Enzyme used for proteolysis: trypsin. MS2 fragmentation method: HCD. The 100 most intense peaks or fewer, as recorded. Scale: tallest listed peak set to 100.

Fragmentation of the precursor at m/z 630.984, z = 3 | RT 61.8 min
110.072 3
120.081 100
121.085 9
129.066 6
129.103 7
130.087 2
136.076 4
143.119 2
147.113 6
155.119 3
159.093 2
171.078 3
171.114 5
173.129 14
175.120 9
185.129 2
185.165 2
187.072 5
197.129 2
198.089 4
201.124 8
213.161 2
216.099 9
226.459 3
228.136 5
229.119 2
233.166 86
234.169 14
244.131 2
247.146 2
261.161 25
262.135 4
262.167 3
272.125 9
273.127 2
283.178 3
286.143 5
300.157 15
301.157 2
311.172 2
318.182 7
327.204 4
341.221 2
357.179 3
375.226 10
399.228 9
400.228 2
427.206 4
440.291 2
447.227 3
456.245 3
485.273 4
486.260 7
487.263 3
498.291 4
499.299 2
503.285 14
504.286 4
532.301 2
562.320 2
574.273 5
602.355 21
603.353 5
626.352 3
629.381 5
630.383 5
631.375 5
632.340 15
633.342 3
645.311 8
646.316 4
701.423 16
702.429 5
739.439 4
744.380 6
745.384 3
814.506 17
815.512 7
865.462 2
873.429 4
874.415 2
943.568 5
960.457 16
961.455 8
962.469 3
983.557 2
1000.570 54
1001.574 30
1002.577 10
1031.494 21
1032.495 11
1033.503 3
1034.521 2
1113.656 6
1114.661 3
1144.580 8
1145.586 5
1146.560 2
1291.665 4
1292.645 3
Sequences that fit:
* GASIGDVFLASEVAFHDR | 99%
PTMs: none | Backbone bonds with an ion: 11 of 17 | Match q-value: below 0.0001 | Residues whose order the peaks leave open: G1-A2, I4-F8, H16-D17
Peak assignments: 120.081 is imm F, 1031.494 is y9, 960.457 is y8, 300.157 is EVA internal, 1032.495 is y9 iso1, 121.085 is imm F iso1, 175.120 is y1, 216.099 is b3, 272.125 is GDV internal, 645.311 is y5, 1144.580 is y10, 961.455 is y8 iso1, 318.182 is VAF internal, 744.380 is y6, 129.066 is b2, 1145.586 is y10 iso1, 286.143 is IGD internal, 574.273 is y4, 873.429 is y7, 198.089 is b3-H2O, 427.206 is y3, 646.316 is y5 iso1, 110.072 is imm H, 447.227 is EVAF internal, 1033.503 is y9 iso2, 745.384 is y6 iso1, 273.127 is GDV internal iso1, 311.172 is b4-H2O, 301.157 is EVA internal iso1